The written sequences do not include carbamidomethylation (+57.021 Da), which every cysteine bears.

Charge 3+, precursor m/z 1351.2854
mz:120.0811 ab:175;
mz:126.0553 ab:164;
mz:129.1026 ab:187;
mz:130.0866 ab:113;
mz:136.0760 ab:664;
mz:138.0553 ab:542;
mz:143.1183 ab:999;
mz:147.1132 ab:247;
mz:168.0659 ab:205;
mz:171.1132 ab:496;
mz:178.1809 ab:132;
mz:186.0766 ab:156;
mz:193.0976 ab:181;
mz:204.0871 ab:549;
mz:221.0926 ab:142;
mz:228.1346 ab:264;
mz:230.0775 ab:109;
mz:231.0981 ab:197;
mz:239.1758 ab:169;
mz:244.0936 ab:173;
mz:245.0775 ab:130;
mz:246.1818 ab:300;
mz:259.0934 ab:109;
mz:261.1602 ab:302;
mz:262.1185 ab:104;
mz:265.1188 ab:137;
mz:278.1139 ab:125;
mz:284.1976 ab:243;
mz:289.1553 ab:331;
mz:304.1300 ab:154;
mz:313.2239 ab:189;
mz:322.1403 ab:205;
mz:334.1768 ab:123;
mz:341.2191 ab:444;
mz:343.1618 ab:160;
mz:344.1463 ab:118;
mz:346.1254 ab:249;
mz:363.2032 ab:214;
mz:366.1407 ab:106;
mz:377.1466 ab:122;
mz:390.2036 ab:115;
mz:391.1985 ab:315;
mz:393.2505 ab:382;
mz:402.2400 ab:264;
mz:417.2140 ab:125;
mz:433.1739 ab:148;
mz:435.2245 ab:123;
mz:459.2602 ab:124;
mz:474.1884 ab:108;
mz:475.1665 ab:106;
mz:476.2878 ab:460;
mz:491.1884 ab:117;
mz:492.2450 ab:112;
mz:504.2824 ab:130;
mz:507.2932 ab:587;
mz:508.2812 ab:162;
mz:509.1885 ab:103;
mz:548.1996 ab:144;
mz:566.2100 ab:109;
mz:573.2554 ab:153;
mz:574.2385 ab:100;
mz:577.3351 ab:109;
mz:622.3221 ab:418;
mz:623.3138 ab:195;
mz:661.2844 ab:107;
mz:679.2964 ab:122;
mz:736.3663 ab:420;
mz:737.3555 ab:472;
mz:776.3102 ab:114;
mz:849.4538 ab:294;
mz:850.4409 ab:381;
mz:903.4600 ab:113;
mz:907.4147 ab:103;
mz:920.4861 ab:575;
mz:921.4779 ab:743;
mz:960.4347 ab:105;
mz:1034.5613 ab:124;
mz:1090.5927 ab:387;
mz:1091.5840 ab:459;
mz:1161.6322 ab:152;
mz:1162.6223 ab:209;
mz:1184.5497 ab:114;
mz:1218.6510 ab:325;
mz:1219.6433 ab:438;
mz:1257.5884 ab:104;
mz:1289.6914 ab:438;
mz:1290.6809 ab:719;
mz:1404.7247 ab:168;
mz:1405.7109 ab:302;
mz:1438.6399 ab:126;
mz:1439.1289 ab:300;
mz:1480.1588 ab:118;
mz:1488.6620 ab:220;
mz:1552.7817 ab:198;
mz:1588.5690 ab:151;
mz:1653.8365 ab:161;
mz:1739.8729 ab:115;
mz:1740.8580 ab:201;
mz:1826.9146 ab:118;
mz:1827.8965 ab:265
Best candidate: GILGYTEDQVVSCDFNSN[+0.9840]SHSSTFDAGAGIALNDN[+0.9840]FVK
Certainty: very low
Close rivals: GILGYTEDQVVSCDFN[+0.9840]SNSHSSTFDAGAGIALNDN[+0.9840]FVK, very low; GILGYTEDQVVSCDFNSN[+0.9840]SHSSTFDAGAGIALN[+0.9840]DNFVK, very low; GILGYTEDQVVSCDFN[+0.9840]SNSHSSTFDAGAGIALN[+0.9840]DNFVK, very low
Localization is not certain.
Neutral mass: 4050.834 Da
Labelled peaks (best match): F immonium at 120.08 | y1-H2O at 129.10 | y1-NH3 at 130.09 | Y immonium at 136.08 | a2 at 143.12 | y1 at 147.11 | b2 at 171.11 | int GY-CO at 193.10 | int GY at 221.09 | int QV at 228.13 | int ND at 230.08 | int TE at 231.10 | int DQ at 244.09 | int ED at 245.08 | y2 at 246.18 | int FN at 262.12 | int YT at 265.12 | b3 at 284.20 | int GYT-H2O at 304.13 | a4 at 313.22 | int GYT at 322.14 | int LGY at 334.18 | b4 at 341.22 | int DQV at 343.16 | int TED at 346.13 | int DFN at 377.15 | y3 at 393.25 | y7-NH3 2+ at 417.21 | int LGYT at 435.22 | int TEDQ at 474.19 | a5 at 476.29 | b5 at 504.28 | y4 at 508.28 | int YTED at 509.19 | y5 at 623.31 | y6 at 737.36 | y7 at 850.44 | y8-H2O at 903.46 | y8 at 921.48 | b9-NH3 at 960.43 | y9 at 1034.56 | y10 at 1091.58 | y11 at 1162.62 | y23 2+ at 1184.55 | y12 at 1219.64 | y13 at 1290.68 | y14 at 1405.71 | y27 2+ at 1439.13 | y28-NH3 2+ at 1480.16 | y28 2+ at 1488.66 | y15 at 1552.78 | y16 at 1653.84 | y17 at 1740.86 | y18 at 1827.90

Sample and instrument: Conditions of this sample: organism: Mus musculus; material: brain; treatment: sialidase. The digestion used trypsin. Instrument: Orbitrap Fusion Lumos; fragmentation: HCD.